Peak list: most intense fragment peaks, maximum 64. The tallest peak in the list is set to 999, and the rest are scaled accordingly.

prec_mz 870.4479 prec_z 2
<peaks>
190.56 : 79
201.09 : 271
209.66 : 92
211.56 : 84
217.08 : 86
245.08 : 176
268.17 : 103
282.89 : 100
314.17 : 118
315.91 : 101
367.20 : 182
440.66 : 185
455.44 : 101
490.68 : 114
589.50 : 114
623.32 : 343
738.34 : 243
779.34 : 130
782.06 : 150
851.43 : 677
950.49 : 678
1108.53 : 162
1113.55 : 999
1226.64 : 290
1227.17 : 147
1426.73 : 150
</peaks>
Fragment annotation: 623.32 = y5, 738.34 = y6 +D, 851.43 = y7 +I, 950.49 = y8 +V, 1113.55 = y9 +Y, 1226.64 = y10 +L, 1426.73 = y12 +AE, 201.09 = b2 +EA, 314.17 = b3 +L, 367.20 = b4-H2O
Rank 1: EALAELYVIDGQYQK, probability 99%
Calculated monoisotopic mass: 1738.8778 Da; Explained intensity: 67%; Cleavages seen: 8 of 14

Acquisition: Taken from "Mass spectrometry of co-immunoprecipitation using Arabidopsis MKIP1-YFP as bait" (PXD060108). The sample under study is from Arabidopsis thaliana. Sample details: strain: Col-0; extract: anti-YFP co-immunoprecipitate. The enzyme used for digestion was trypsin. Which instrument? Q Exactive. The software merged each recognised isotope cluster into one peak at charge 1.